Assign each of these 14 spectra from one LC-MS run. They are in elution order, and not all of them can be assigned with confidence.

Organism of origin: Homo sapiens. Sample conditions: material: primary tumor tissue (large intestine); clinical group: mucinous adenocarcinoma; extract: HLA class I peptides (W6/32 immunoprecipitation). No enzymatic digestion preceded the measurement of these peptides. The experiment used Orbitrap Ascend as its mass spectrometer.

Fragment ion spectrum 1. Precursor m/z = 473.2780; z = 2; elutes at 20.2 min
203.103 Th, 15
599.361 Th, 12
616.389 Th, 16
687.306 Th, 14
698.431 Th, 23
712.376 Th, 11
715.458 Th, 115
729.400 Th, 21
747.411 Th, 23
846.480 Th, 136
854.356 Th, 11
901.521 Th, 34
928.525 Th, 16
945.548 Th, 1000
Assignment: TEVRSRVV 90%
PTMs: none
Formula: C39H72N14O13
Explained intensity: 84%
Interpreted peaks: 203.103 -> a2, 599.361 -> y5-NH3, 616.389 -> y5, 698.431 -> y6-NH3, 712.376 -> b6-NH3, 715.458 -> y6, 729.400 -> b6, 945.548 -> precursor

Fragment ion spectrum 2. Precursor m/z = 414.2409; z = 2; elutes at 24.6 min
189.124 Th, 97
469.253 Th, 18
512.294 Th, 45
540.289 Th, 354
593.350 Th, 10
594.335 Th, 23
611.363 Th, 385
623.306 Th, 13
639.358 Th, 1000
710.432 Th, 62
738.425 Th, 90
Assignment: RPSAGAVVA 60%; SRPGAAVLG 35%
The evidence is split between these peptides.
Interpreted peaks (best match): 189.124 -> y2, 469.253 -> b5, 512.294 -> a6, 540.289 -> b6, 611.363 -> a7, 639.358 -> b7, 710.432 -> a8, 738.425 -> b8

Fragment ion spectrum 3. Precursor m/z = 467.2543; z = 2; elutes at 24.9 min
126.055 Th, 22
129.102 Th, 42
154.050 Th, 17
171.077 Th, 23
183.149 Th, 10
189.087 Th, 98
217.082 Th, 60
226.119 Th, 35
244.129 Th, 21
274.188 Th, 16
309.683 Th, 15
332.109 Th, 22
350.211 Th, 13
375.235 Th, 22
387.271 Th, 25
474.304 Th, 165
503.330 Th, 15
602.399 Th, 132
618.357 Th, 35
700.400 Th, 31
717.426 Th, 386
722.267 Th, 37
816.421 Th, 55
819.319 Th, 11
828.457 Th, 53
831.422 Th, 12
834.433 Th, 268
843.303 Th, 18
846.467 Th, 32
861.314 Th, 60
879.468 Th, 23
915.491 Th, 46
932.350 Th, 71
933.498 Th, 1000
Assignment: SEDKSIRV 99%
PTMs: none
Formula: C38H68N12O15
Explained intensity: 72%
Interpreted peaks: 189.087 -> a2, 217.082 -> b2, 274.188 -> y2, 332.109 -> b3, 350.211 -> y6-H2O 2+, 387.271 -> y3, 474.304 -> y4, 602.399 -> y5, 700.400 -> y6-NH3, 717.426 -> y6, 816.421 -> b7, 828.457 -> y7-H2O, 846.467 -> y7, 933.498 -> precursor

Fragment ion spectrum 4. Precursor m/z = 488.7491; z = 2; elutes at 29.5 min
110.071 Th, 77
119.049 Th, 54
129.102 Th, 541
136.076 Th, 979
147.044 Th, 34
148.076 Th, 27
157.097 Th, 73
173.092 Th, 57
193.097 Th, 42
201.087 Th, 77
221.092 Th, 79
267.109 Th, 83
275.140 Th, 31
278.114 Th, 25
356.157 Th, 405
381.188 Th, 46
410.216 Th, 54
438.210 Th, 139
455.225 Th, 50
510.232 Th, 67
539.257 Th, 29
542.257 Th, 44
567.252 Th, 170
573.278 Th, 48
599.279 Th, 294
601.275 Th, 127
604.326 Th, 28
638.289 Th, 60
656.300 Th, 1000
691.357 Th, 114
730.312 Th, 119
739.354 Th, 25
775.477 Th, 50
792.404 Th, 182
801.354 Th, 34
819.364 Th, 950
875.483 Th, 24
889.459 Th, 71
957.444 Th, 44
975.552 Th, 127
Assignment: SPTSVRQMA 90%
PTMs: none
Formula: C39H69N13O14S
Explained intensity: 7%
Interpreted peaks: 157.097 -> a2, 604.326 -> y5, 691.357 -> y6, 792.404 -> y7, 889.459 -> y8

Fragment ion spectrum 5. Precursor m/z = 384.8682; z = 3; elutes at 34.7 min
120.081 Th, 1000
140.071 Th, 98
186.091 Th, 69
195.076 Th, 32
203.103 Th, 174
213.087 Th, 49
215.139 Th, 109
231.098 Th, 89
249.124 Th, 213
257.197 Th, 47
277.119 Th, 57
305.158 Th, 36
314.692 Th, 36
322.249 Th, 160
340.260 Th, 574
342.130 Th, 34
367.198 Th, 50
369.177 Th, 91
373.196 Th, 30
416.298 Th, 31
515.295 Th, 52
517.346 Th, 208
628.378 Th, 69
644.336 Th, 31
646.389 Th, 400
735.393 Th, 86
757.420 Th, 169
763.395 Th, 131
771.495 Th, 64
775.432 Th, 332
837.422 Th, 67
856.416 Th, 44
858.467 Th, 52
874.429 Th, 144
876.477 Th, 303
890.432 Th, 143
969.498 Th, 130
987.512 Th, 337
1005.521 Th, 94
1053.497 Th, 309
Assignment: FETEETRKI 99%
PTMs: none
Formula: C50H81N13O18
Explained intensity: 60%
Interpreted peaks: 120.081 -> imm(F), 203.103 -> int ET-CO, 213.087 -> int ET-H2O, 231.098 -> int ET, 249.124 -> a2, 277.119 -> b2, 314.692 -> y5-H2O 2+, 416.298 -> y3, 515.295 -> int ETRK, 517.346 -> y4, 628.378 -> y5-H2O, 646.389 -> y5, 757.420 -> y6-H2O, 775.432 -> y6, 858.467 -> y7-H2O, 876.477 -> y7, 987.512 -> y8-H2O, 1005.521 -> y8

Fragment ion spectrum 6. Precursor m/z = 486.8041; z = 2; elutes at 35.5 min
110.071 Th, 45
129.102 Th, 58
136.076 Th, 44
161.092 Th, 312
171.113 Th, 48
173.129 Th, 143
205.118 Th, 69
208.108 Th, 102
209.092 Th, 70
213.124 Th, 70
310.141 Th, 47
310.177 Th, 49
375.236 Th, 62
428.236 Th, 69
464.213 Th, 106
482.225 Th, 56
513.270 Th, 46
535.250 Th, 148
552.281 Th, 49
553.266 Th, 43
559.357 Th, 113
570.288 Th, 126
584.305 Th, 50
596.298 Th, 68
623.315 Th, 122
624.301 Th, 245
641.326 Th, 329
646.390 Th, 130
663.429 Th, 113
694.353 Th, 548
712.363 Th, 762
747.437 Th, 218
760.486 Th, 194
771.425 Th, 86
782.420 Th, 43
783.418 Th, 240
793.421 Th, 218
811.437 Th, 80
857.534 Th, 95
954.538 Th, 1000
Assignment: KPRLPAPPP 50%; RLKPAPPPP 40%
The evidence is split between these peptides.
Interpreted peaks (best match): 213.124 -> y2, 310.177 -> y3, 663.429 -> b6, 760.486 -> b7, 857.534 -> b8

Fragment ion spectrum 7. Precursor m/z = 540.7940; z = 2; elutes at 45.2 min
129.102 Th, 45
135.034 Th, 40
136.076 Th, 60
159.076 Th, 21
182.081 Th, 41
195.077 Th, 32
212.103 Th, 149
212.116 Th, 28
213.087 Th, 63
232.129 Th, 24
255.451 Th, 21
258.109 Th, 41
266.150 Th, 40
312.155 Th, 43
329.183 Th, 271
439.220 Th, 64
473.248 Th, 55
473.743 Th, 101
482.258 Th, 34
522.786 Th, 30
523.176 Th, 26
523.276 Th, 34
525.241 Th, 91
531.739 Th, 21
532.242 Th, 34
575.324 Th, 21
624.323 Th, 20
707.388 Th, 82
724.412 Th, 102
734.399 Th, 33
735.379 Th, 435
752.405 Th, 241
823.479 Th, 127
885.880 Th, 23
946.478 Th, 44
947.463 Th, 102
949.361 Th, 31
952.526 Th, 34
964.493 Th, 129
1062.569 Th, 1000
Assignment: QEQRPLPNV 99%
PTMs: none
Formula: C46H77N15O15
Explained intensity: 48%
Interpreted peaks: 212.103 -> int PN, 232.129 -> y2, 258.109 -> b2, 312.155 -> y3-NH3, 329.183 -> y3, 473.248 -> b8-H2O 2+, 473.743 -> b8-NH3 2+, 482.258 -> b8 2+, 525.241 -> b4-NH3, 724.412 -> a6, 734.399 -> b6-H2O, 735.379 -> b6-NH3, 752.405 -> b6, 823.479 -> y7, 946.478 -> b8-NH3, 952.526 -> y8

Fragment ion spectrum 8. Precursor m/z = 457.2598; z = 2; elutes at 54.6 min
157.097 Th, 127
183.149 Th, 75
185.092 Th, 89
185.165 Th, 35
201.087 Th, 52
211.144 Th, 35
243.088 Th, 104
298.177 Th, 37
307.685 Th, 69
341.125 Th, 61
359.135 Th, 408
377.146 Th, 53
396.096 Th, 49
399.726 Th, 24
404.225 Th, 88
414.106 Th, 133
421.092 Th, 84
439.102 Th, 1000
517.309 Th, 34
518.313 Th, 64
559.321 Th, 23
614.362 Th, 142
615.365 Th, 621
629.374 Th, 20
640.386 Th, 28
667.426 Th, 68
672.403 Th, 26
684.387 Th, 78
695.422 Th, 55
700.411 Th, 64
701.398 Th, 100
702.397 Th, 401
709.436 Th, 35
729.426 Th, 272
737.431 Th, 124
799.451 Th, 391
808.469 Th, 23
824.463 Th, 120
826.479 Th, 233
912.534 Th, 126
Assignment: SPGLRALEA 99%
PTMs: none
Formula: C39H68N12O13
Explained intensity: 21%
Interpreted peaks: 157.097 -> a2, 185.092 -> b2, 201.087 -> y2-H2O, 404.225 -> b8-NH3 2+, 559.321 -> y5, 667.426 -> a7, 672.403 -> y6, 695.422 -> b7, 729.426 -> y7, 808.469 -> y8-H2O, 824.463 -> b8, 826.479 -> y8

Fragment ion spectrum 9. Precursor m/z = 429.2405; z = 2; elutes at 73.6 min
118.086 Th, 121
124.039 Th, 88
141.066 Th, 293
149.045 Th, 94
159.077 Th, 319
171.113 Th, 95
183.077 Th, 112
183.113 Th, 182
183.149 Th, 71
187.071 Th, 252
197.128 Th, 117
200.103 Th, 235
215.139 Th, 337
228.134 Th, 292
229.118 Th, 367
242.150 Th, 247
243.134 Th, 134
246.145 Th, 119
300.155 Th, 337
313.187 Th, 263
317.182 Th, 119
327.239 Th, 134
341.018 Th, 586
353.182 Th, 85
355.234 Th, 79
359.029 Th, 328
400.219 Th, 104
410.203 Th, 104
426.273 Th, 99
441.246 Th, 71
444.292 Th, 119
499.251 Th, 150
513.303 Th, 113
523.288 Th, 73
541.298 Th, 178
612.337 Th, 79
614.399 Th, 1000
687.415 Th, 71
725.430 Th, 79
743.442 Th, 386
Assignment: GELGAIAQV 95%
PTMs: none
Formula: C37H64N10O13
Explained intensity: 38%
Interpreted peaks: 118.086 -> y1, 159.077 -> a2, 187.071 -> b2, 228.134 -> y2-H2O, 229.118 -> y2-NH3, 242.150 -> int LGA, 246.145 -> y2, 300.155 -> b3, 313.187 -> int IAQ, 317.182 -> y3, 355.234 -> int LGAI, 410.203 -> b5-H2O, 513.303 -> a6, 523.288 -> b6-H2O, 541.298 -> b6, 612.337 -> b7

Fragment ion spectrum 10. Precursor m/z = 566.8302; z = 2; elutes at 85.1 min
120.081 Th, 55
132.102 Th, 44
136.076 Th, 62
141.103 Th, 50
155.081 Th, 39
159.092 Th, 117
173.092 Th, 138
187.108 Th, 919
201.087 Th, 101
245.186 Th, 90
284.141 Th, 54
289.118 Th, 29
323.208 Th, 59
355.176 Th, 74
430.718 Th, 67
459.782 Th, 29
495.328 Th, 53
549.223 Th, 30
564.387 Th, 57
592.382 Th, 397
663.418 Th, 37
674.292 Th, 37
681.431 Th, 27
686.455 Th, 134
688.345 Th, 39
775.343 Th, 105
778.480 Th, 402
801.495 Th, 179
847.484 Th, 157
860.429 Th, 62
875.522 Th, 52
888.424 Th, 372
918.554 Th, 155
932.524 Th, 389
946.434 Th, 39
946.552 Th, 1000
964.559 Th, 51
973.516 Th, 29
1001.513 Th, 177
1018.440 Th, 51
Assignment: APWPPKGLVPA 99%
PTMs: none
Formula: C56H85N13O12
Explained intensity: 59%
Interpreted peaks: 141.103 -> a2, 159.092 -> imm(W), 187.108 -> y2, 284.141 -> int PW, 323.208 -> int PPK, 355.176 -> b3, 495.328 -> int PKGLV, 592.382 -> int PPKGLV, 681.431 -> y7, 778.480 -> y8, 847.484 -> b8, 918.554 -> a9, 946.552 -> b9, 964.559 -> y9
Apparently also in the isolation window: AEMDARTILL [z=2] - 132.102 -> y1, 201.087 -> b2, 245.186 -> y2, 674.292 -> b6, 686.455 -> y6, 775.343 -> b7, 888.424 -> b8, 932.524 -> y8, 1001.513 -> b9

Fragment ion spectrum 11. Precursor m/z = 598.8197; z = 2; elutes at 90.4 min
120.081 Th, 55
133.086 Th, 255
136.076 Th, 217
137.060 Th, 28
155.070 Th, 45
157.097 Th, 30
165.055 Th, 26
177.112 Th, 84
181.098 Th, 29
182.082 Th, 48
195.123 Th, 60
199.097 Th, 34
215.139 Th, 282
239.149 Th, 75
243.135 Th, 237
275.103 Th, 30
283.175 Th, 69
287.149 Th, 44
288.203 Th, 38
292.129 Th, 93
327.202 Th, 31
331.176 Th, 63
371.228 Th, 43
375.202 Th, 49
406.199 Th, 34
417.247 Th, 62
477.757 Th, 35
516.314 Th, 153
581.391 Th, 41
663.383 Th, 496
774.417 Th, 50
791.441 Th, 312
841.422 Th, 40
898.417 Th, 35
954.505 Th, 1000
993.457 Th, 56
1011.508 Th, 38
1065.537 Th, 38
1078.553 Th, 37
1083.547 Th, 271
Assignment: IEYQFVERL 99%
PTMs: none
Formula: C56H85N13O16
Explained intensity: 73%
Interpreted peaks: 120.081 -> imm(F), 136.076 -> imm(Y), 215.139 -> a2, 243.135 -> b2, 288.203 -> y2, 292.129 -> int YQ, 375.202 -> int QFV, 406.199 -> b3, 417.247 -> y3, 477.757 -> y7 2+, 516.314 -> y4, 663.383 -> y5, 774.417 -> y6-NH3, 791.441 -> y6, 954.505 -> y7, 1065.537 -> b8, 1083.547 -> y8

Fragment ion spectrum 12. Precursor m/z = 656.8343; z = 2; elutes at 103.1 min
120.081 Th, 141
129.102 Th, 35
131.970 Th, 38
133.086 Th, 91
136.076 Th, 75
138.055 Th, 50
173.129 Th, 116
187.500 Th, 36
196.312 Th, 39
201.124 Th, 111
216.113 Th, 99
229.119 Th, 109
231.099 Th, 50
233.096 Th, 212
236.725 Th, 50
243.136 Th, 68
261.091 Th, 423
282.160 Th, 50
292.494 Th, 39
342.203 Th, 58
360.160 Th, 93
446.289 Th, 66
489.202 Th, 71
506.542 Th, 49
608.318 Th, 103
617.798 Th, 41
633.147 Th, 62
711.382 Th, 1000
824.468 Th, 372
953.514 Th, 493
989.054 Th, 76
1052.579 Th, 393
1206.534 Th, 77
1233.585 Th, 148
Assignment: MEVELPYRYI 90%
PTMs: none
Formula: C61H93N13O17S
Explained intensity: 70%
Interpreted peaks: 136.076 -> imm(Y), 201.124 -> int EV-CO, 229.119 -> int EV, 233.096 -> a2, 243.136 -> int EL, 261.091 -> b2, 342.203 -> int VEL, 360.160 -> b3, 489.202 -> b4, 711.382 -> y5, 824.468 -> y6, 953.514 -> y7, 1052.579 -> y8

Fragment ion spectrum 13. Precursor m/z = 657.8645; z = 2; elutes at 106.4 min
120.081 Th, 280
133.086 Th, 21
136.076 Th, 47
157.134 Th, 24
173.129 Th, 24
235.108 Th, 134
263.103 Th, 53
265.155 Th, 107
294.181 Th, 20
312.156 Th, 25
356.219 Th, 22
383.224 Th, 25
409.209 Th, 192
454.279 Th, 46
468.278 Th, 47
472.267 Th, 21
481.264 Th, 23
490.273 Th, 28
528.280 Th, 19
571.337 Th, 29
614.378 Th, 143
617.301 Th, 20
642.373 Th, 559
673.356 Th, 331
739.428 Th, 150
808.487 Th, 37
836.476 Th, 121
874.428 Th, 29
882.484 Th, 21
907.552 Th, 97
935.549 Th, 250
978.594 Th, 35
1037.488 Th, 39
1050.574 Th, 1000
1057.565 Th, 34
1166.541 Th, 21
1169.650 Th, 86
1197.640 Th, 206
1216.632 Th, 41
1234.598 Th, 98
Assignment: APFRGLPPVDFV 99%
PTMs: none
Formula: C64H95N15O15
Explained intensity: 86%
Interpreted peaks: 120.081 -> imm(F), 235.108 -> int DF-CO, 263.103 -> int DF, 265.155 -> y2, 294.181 -> int PPV, 312.156 -> int PVD, 409.209 -> int PPVD, 468.278 -> b9 2+, 472.267 -> b4, 571.337 -> int PFRGL, 614.378 -> a6, 642.373 -> b6, 673.356 -> y6, 739.428 -> b7, 808.487 -> a8, 836.476 -> b8, 907.552 -> a9, 935.549 -> b9, 1050.574 -> b10, 1169.650 -> a11, 1197.640 -> b11

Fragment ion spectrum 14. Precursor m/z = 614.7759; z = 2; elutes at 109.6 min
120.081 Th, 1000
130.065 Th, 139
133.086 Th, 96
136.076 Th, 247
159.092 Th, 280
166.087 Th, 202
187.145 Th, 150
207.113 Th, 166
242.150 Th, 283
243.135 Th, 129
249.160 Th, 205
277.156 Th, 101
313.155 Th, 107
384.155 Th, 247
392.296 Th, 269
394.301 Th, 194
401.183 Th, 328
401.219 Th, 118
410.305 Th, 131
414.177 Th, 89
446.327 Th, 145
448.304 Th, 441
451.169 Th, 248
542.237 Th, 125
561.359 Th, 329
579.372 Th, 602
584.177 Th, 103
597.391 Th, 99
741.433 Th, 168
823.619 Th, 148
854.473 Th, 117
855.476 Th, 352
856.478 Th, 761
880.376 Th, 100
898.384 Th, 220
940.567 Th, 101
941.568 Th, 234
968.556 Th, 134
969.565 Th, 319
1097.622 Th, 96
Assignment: FEHQWTSFF 99%
PTMs: none
Formula: C61H73N13O15
Explained intensity: 22%
Interpreted peaks: 120.081 -> imm(F), 159.092 -> imm(W), 166.087 -> y1, 313.155 -> y2, 414.177 -> b3, 542.237 -> b4, 898.384 -> b7-H2O